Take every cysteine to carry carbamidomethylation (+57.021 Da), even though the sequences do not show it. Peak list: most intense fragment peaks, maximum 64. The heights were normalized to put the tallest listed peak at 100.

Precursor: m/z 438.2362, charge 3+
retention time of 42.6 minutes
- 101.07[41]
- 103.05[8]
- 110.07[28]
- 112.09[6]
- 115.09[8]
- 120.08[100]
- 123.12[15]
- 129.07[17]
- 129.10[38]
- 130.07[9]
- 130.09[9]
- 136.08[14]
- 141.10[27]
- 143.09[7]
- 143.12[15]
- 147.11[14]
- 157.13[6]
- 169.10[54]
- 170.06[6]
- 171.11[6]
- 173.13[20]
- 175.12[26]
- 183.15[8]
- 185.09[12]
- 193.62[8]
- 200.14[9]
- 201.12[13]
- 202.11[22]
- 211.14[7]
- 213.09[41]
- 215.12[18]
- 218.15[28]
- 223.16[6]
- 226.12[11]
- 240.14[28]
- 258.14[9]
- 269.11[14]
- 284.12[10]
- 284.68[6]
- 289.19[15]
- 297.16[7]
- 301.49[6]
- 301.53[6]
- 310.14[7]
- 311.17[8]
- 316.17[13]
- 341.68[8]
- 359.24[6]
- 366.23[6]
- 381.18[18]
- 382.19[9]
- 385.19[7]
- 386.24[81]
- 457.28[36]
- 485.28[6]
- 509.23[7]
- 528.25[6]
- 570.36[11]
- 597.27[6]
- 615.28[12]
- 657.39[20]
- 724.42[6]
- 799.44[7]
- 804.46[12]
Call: GAPDPAFSLAPAAK
Probability correct: 0.99
Modifications: none
Theoretical neutral mass: 1311.6823 Da
Bonds covered: 10 of 13
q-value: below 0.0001
Measured neutral mass: 1311.687 Da
Order not fixed by the main ion series: G1-A2, D4-A6
Fragment assignments:
- 147.11: y1
- 218.15: y2
- 289.19: y3
- 386.24: y4
- 193.62: y4(2+)
- 457.28: y5
- 570.36: y6
- 657.39: y7
- 804.46: y8
- 129.07: b2
- 226.12: b3
- 509.23: b6
- 129.10: y1-H2O
- 130.09: y1-NH3
- 200.14: y2-H2O
- 201.12: y2-NH3
- 101.07: a2
- 141.10: AP-CO internal
- 169.10: AP internal
- 185.09: PD-CO internal
- 213.09: PD internal
- 240.14: APA internal
- 284.12: APD internal
- 310.14: PDP internal
- 311.17: APAA internal
- 316.17: PAF internal
- 381.18: APDP internal
- 528.25: PDPAF internal
- 615.28: PDPAFS internal
- 120.08: imm F

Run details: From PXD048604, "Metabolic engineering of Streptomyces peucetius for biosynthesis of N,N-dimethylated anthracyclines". Sample origin: Streptomyces peucetius subsp. caesius. enzyme=trypsin. Precursors were fragmented using HCD; instrument: Q Exactive HF.